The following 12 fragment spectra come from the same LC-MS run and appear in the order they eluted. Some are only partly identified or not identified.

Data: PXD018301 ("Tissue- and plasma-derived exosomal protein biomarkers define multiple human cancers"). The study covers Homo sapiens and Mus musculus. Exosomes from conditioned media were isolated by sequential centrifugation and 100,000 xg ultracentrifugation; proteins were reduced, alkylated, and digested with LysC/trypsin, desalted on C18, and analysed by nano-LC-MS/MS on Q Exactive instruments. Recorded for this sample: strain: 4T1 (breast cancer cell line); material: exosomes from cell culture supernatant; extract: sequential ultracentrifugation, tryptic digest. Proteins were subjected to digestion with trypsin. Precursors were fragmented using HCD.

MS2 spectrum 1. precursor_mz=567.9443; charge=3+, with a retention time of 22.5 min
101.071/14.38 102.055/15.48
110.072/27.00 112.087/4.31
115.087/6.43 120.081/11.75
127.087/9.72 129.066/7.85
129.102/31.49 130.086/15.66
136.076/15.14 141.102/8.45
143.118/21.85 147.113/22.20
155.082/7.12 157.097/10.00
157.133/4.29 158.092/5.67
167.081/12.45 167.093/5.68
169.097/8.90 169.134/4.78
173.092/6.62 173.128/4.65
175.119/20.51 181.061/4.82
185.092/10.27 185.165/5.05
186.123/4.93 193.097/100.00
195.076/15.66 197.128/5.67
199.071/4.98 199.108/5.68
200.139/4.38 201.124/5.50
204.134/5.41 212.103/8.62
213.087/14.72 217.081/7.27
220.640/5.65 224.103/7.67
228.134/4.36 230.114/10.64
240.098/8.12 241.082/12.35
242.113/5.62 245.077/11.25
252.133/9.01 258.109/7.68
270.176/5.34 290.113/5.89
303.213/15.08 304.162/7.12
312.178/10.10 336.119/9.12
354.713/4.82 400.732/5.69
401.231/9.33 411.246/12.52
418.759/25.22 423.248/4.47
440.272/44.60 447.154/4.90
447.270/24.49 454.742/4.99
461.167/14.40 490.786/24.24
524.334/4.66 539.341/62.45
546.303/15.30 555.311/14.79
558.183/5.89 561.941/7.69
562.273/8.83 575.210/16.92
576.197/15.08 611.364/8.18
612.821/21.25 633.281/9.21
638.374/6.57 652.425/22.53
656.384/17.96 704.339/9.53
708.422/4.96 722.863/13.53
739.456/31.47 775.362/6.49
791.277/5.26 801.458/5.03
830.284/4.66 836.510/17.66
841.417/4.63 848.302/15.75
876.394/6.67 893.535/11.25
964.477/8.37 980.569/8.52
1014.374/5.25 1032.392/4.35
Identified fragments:
147.113	y1
303.213	y2
440.272	y3
220.640	y3 2+
539.341	y4
270.176	y4 2+
652.425	y5
739.456	y6
836.510	y7
418.759	y7 2+
893.535	y8
447.270	y8 2+
980.569	y9
490.786	y9 2+
555.311	y10 2+
722.863	y12 2+
258.109	b2
129.102	y1-H2O
130.086	y1-NH3
423.248	y3-NH3
546.303	y10-H2O 2+
240.098	b2-H2O
241.082	b2-NH3
575.210	b4-H2O
576.197	b4-NH3
791.277	b6-H2O
848.302	b7-H2O
1032.392	b9-H2O
101.071	a1
230.114	a2
561.941	precursor-H2O 3+
562.273	precursor-NH3 3+
127.087	int(GP-CO)
155.082	int(GP)
157.097	int(PS-CO)
167.081	int(PS-H2O)
173.128	int(SI-CO)
185.092	int(PS)
199.071	int(ES-H2O)
201.124	int(SI)
217.081	int(ES)
224.103	int(SGP-H2O)
242.113	int(SGP)
336.119	int(YD[Carbamidomethyl])
102.055	imm E
110.072	imm H
112.087	imm R-NH3
136.076	imm Y
Plausible peptides:
#1 QEYD[Carbamidomethyl]ESGPSIVHRK 30%

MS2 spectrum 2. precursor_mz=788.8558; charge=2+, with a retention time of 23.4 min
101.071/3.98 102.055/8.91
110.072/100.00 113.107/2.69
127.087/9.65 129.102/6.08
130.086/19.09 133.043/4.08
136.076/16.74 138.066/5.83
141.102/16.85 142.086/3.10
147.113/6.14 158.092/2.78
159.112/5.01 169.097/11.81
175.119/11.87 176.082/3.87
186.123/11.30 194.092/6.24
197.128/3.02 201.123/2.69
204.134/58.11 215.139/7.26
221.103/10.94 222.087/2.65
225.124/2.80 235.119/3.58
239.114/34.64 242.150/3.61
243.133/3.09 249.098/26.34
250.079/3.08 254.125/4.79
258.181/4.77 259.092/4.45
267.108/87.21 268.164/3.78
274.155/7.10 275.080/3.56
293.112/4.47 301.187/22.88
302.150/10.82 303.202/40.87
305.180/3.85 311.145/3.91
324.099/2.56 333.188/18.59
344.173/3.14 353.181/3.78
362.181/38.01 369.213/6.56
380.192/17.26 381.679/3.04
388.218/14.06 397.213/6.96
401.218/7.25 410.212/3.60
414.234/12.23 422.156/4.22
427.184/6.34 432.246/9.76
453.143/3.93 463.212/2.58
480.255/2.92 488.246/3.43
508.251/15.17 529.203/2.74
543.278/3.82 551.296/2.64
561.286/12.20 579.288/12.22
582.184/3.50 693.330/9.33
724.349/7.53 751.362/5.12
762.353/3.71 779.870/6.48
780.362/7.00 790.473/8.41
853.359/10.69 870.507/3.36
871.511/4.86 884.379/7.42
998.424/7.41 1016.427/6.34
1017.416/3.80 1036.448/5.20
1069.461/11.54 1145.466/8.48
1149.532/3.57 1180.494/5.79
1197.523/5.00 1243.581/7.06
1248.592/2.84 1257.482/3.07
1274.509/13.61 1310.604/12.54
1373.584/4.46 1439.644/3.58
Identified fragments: nothing assigned
Plausible peptides: unassigned

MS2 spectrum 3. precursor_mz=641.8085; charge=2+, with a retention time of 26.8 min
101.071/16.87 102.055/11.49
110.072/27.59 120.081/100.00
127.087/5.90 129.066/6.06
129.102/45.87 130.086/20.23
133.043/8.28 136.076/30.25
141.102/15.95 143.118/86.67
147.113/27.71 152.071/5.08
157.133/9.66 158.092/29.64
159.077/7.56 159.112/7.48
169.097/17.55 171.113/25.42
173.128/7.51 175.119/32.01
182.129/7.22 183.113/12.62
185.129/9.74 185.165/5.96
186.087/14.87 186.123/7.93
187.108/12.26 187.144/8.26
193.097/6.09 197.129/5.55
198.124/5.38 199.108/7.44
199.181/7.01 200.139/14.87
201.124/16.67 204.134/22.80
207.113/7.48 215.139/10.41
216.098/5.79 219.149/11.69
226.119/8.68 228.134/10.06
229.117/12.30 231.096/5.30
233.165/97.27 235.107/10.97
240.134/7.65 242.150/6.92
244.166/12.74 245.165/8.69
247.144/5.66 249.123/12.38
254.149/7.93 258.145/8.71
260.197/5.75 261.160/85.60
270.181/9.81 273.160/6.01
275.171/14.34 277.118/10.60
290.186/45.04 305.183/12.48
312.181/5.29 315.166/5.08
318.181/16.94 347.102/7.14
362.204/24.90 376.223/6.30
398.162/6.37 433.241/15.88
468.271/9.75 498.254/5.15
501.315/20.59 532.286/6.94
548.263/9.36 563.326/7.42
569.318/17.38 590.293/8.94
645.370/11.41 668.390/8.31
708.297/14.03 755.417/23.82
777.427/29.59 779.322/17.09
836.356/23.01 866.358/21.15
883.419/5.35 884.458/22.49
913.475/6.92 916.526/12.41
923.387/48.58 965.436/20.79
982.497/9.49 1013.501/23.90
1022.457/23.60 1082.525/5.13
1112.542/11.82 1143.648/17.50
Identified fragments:
204.134	y1
275.171	y2
362.204	y3
433.241	y4
548.263	y5
708.297	y6
836.356	y8
923.387	y9
1022.457	y10
261.160	b2
186.123	y1-H2O
187.108	y1-NH3
258.145	y2-NH3
233.165	a2
216.098	int(SGA)
315.166	int(VSGA)
347.102	int(AC[Carbamidomethyl]D)
120.081	imm F
133.043	imm C(cam)
Plausible peptides:
#1 LFVSGAC[Carbamidomethyl]DASAK[Carbamidomethyl] 60%
#2 LFVSGAC[Carbamidomethyl]D[Carbamidomethyl]ASAK 5%
The fragments leave the site open.

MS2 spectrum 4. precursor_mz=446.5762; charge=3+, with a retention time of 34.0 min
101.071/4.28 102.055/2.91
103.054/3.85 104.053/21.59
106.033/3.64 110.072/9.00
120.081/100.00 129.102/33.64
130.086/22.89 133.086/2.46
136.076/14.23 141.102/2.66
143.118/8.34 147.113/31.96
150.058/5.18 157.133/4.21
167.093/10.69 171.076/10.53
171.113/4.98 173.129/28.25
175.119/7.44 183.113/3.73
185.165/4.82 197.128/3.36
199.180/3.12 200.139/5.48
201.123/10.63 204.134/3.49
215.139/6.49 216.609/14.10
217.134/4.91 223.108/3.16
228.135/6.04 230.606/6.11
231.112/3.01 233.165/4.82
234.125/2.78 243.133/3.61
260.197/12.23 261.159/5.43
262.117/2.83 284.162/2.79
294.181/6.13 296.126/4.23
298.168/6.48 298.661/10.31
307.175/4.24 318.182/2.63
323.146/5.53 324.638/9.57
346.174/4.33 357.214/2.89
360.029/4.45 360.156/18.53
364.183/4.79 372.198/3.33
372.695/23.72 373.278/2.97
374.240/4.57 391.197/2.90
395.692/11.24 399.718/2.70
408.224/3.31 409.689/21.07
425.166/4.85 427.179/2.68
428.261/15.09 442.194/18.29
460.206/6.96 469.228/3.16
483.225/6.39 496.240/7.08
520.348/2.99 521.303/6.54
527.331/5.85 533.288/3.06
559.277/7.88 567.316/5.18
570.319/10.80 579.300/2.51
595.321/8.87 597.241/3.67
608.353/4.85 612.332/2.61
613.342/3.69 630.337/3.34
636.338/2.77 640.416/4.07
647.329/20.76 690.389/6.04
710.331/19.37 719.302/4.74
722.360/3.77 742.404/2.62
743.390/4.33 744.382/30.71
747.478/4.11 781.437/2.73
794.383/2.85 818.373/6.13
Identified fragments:
147.113	y1
260.197	y2
373.278	y3
520.348	y4
747.478	y7
374.240	y7 2+
323.146	b2
460.206	b3
230.606	b3 2+
296.126	b4 2+
324.638	b5 2+
719.302	b6
360.156	b6 2+
818.373	b7
409.689	b7 2+
483.225	b8 2+
129.102	y1-H2O
130.086	y1-NH3
442.194	b3-H2O
167.093	a1
228.135	int(GAV)
318.182	int(AVF)
101.071	imm Q
104.053	imm M
110.072	imm H
120.081	imm F
Plausible peptides:
#1 H[Carbamidomethyl]QHMGAVFLLK 40%
#2 [Carbamidomethyl]-HQHMGAVFLLK 30%
The fragments leave the site open.

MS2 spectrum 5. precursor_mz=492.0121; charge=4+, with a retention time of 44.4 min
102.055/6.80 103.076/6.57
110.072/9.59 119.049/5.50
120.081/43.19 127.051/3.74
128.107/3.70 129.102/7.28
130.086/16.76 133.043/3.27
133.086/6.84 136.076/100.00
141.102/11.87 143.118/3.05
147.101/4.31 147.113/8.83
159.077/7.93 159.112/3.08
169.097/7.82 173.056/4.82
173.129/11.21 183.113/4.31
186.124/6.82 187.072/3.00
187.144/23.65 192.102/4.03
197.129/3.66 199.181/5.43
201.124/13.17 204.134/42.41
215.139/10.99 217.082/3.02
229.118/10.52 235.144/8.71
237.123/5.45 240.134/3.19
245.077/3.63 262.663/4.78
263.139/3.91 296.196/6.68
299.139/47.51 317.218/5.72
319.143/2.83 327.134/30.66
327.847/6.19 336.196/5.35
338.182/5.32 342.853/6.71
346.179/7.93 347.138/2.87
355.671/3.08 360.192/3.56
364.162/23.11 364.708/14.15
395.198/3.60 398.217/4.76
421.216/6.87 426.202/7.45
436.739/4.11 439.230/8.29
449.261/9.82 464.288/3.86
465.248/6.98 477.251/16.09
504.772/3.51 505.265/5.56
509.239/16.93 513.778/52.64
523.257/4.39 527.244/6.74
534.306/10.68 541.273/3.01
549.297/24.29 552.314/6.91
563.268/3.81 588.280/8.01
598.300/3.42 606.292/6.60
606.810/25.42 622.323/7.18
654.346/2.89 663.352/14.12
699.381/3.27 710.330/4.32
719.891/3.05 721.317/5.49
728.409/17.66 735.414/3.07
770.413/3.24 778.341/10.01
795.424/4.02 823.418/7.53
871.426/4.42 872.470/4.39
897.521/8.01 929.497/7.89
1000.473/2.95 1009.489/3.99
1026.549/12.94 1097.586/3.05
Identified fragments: nothing assigned
Plausible peptides: none found

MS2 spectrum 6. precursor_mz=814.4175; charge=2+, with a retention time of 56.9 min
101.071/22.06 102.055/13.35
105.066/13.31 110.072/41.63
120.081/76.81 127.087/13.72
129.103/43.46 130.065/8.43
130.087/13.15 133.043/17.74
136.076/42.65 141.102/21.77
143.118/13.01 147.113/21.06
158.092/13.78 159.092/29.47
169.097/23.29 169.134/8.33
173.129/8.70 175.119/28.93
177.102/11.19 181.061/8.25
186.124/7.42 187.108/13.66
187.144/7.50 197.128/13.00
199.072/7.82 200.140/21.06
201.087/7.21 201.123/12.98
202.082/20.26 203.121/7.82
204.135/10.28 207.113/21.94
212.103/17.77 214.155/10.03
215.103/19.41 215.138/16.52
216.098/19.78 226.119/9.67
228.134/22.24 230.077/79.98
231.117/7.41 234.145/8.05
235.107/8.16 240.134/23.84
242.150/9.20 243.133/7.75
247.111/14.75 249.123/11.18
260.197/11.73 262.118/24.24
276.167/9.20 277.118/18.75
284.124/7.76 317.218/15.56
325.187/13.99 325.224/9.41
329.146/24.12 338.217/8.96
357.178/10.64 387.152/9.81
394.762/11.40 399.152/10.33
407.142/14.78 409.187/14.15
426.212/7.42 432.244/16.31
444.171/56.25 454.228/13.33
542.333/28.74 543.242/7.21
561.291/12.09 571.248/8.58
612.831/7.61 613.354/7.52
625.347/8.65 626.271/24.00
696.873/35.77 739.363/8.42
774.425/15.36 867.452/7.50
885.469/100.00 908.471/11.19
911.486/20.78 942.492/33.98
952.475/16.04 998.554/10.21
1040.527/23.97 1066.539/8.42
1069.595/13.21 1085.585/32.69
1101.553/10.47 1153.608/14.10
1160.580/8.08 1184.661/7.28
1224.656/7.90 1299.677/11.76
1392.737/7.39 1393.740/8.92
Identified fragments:
147.113	y1
260.197	y2
432.244	y4
561.291	y5
885.469	y8
998.554	y9
1085.585	y10
1184.661	y11
1299.677	y12
230.077	b2
329.146	b3
444.171	b4
543.242	b5
129.103	y1-H2O
130.087	y1-NH3
867.452	y8-H2O
202.082	a2
325.187	int(IPN)
357.178	int(NIE)
454.228	int(PNIE)
102.055	imm E
Plausible peptides:
#1 [Carbamidomethyl]-GDVDVSIPNIEGDLK 35%

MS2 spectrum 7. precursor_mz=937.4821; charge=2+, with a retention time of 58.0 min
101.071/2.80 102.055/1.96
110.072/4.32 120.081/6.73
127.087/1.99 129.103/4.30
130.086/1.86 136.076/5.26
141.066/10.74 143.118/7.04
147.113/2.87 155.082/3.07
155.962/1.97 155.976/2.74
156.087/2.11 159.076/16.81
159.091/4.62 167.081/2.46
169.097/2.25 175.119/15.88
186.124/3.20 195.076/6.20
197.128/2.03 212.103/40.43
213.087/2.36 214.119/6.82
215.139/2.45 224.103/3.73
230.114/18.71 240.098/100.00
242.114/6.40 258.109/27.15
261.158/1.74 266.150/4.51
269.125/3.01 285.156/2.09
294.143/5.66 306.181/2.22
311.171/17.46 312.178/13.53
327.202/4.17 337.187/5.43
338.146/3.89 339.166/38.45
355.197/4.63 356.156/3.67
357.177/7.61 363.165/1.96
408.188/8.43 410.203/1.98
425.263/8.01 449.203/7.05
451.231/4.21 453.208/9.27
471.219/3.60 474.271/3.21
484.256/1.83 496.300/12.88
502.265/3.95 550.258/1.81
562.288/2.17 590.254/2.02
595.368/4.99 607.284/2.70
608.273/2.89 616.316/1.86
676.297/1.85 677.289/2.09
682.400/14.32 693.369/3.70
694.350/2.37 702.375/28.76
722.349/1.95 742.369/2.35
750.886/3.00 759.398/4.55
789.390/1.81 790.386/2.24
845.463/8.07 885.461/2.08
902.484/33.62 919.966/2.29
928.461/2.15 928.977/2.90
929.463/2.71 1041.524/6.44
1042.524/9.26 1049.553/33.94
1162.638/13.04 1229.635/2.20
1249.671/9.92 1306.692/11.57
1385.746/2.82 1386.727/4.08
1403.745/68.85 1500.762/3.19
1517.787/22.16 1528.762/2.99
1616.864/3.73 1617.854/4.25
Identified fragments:
175.119	y1
312.178	y2
425.263	y3
496.300	y4
595.368	y5
682.400	y6
845.463	y7
902.484	y8
1049.553	y9
1162.638	y10
1249.671	y11
1306.692	y12
1403.745	y13
702.375	y13 2+
1517.787	y14
759.398	y14 2+
1616.864	y15
258.109	b2
357.177	b3
471.219	b4
885.461	y8-NH3
1385.746	y13-H2O
1386.727	y13-NH3
693.369	y13-H2O 2+
1500.762	y14-NH3
750.886	y14-NH3 2+
240.098	b2-H2O
339.166	b3-H2O
453.208	b4-H2O
550.258	b5-H2O
607.284	b6-H2O
608.273	b6-NH3
159.076	a1
230.114	a2
928.977	precursor-NH3 2+
127.087	int(PG-CO)
155.082	int(PG)
186.124	int(VN-CO)
212.103	int(NP)
214.119	int(VN)
224.103	int(PGS-H2O)
242.114	int(PGS)
261.158	int(LF)
269.125	int(NPG)
285.156	int(AVN)
311.171	int(VNP)
355.197	int(PGSL)
356.156	int(NPGS)
502.265	int(PGSLF)
110.072	imm H
120.081	imm F
136.076	imm Y
1617.854	y15 iso1
Plausible peptides:
#1 E[Carbamidomethyl]AVNPGSLFGYSVALHR 50%
#2 [Carbamidomethyl]-EAVNPGSLFGYSVALHR 10%
The fragments leave the site open.

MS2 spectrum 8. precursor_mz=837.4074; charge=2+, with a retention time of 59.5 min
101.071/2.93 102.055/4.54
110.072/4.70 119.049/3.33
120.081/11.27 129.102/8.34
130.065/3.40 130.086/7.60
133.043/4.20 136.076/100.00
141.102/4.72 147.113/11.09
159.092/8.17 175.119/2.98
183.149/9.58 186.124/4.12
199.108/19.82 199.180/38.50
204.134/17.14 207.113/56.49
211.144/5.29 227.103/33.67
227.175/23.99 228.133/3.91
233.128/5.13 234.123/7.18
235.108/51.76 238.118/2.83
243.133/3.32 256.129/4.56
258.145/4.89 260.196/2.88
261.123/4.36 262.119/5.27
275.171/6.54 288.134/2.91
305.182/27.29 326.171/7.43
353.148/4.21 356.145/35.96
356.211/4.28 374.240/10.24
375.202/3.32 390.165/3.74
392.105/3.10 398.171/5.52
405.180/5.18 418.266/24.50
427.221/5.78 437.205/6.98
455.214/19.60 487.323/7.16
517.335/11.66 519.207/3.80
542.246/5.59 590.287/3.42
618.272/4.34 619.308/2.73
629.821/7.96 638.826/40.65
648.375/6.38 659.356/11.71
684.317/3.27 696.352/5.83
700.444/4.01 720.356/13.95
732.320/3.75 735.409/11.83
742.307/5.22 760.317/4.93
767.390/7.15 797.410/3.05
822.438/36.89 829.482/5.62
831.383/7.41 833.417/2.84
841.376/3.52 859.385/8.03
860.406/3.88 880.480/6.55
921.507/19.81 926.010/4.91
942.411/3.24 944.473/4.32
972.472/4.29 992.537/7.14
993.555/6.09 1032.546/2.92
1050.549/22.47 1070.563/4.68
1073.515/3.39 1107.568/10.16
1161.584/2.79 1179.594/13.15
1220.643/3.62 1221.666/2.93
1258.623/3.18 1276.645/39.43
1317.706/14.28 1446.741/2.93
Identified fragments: nothing assigned
Plausible peptides: no confident match

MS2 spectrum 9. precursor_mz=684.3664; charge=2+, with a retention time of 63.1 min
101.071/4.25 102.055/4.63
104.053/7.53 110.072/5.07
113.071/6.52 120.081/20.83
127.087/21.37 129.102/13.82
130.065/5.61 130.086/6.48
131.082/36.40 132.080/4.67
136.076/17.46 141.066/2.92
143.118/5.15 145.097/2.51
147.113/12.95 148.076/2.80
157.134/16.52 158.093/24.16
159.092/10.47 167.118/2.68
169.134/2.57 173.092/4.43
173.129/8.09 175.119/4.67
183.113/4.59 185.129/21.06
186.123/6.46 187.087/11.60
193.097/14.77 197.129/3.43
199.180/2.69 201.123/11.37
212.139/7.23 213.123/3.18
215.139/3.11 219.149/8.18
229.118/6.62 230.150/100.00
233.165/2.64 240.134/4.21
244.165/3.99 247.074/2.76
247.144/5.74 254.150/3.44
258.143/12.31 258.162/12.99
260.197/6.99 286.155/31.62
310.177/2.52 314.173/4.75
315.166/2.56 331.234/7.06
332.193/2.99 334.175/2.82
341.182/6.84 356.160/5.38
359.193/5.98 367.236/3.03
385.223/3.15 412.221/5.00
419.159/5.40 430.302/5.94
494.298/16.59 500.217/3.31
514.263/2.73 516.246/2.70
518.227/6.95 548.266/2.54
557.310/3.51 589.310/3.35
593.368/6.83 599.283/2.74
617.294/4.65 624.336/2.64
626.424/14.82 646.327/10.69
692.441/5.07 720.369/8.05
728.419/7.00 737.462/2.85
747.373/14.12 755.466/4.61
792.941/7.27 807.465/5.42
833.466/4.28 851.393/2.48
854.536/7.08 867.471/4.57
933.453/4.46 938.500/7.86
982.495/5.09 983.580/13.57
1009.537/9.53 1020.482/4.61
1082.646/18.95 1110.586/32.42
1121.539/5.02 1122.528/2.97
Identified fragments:
147.113	y1
260.197	y2
331.234	y3
494.298	y4
593.368	y5
692.441	y6
807.465	y7
938.500	y8
1009.537	y9
1110.586	y10
258.143	b2
359.193	b3
129.102	y1-H2O
130.086	y1-NH3
240.134	b2-H2O
341.182	b3-H2O
412.221	b4-H2O
131.082	a1
230.150	a2
314.173	int(DVV)
334.175	int(VYA)
419.159	int(TAMD)
104.053	imm M
136.076	imm Y
Plausible peptides:
#1 [Carbamidomethyl]-TVTAMDVVYALK 70%

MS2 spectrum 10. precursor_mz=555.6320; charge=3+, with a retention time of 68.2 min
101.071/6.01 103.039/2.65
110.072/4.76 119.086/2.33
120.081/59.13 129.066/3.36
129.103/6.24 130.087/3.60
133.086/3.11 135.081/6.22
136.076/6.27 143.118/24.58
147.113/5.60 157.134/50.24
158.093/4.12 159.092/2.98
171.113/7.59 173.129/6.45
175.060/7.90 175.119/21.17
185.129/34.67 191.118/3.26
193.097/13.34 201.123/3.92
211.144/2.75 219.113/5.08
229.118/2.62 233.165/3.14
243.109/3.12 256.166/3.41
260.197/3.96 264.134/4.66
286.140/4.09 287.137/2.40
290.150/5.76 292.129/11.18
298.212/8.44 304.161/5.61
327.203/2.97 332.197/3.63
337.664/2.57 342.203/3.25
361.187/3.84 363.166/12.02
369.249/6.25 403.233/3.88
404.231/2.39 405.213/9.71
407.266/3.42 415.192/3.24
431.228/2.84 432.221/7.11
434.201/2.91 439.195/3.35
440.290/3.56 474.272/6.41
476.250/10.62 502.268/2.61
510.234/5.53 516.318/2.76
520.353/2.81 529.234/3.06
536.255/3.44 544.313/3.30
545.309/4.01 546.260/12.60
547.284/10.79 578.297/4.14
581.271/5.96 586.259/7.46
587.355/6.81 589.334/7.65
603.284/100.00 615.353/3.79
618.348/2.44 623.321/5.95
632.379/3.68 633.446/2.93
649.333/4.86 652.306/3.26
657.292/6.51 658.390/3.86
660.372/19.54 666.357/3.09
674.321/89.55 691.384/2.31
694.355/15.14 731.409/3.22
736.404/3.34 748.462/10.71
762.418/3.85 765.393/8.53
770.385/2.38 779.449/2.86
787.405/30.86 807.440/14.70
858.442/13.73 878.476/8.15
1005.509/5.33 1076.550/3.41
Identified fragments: nothing assigned
Plausible peptides: unidentified

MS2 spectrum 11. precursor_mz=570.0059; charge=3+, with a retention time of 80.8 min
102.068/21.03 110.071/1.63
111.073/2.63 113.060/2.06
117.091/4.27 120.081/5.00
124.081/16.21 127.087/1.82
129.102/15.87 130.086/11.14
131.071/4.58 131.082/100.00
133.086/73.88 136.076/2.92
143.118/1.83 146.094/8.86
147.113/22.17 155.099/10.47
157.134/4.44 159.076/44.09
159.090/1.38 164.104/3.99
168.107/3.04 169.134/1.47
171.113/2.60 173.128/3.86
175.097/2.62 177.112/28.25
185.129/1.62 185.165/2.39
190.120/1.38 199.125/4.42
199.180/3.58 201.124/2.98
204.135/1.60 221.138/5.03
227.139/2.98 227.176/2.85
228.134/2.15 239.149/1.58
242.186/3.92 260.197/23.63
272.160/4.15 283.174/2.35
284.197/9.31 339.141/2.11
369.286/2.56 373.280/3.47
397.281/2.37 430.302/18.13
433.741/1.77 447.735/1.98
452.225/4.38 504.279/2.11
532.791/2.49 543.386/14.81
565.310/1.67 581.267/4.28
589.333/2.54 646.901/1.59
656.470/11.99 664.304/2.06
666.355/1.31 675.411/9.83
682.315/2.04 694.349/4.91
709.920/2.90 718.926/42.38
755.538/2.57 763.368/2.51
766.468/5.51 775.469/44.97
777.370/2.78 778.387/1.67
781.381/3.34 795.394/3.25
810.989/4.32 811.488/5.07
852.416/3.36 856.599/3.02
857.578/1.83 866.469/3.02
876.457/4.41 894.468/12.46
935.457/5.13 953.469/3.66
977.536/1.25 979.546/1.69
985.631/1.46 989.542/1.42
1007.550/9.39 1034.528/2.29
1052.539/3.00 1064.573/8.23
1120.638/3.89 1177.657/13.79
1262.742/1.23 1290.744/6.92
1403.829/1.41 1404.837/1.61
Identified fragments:
147.113	y1
260.197	y2
373.280	y3
430.302	y4
543.386	y5
656.470	y6
755.538	y7
985.631	y9
646.901	y11 2+
675.411	y12 2+
718.926	y13 2+
775.469	y14 2+
810.989	y15 2+
159.076	b2
272.160	b3
852.416	b8
953.469	b9
1052.539	b10
129.102	y1-H2O
130.086	y1-NH3
242.186	y2-H2O
709.920	y13-H2O 2+
766.468	y14-H2O 2+
935.457	b9-H2O
1034.528	b10-H2O
131.082	a2
143.118	int(LG-CO)
157.134	int(AL-CO)
171.113	int(LG)
173.128	int(LS-CO)
185.129	int(AL)
199.180	int(IL-CO)
201.124	int(LS)
227.176	int(IL)
284.197	int(ILG)
339.141	int(SGH[Carbamidomethyl])
397.281	int(ILGL)
452.225	int(LSGH[Carbamidomethyl])
110.071	imm H
811.488	y15 2+ iso1
Plausible peptides:
#1 SALSGH[Carbamidomethyl]LETVILGLLK 55%
#2 SALSGHLE[Carbamidomethyl]TVILGLLK 15%
The fragments leave the site open.

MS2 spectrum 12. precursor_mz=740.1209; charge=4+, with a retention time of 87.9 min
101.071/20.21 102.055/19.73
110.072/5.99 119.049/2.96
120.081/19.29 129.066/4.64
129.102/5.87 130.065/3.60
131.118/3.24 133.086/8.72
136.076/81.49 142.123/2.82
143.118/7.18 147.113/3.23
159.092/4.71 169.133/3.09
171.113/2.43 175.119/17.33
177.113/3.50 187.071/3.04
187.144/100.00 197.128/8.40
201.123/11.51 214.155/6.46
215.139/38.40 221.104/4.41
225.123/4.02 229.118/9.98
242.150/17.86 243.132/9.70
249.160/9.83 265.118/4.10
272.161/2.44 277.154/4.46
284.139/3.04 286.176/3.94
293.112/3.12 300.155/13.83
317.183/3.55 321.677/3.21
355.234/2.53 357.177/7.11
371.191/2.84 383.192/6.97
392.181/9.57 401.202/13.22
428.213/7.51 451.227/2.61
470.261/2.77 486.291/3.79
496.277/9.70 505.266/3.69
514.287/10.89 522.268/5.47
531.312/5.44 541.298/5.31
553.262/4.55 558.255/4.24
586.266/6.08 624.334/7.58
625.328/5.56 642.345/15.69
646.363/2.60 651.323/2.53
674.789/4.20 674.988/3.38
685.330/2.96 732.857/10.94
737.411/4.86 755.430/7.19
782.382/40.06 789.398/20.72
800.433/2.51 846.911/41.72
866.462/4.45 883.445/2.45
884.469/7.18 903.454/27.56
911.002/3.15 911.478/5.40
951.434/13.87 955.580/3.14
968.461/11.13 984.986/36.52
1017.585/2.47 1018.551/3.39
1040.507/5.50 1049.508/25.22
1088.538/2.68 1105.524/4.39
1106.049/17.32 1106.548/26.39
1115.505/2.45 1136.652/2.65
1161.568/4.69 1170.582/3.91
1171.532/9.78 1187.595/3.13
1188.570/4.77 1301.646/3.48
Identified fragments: nothing assigned
Plausible peptides: no peptide assigned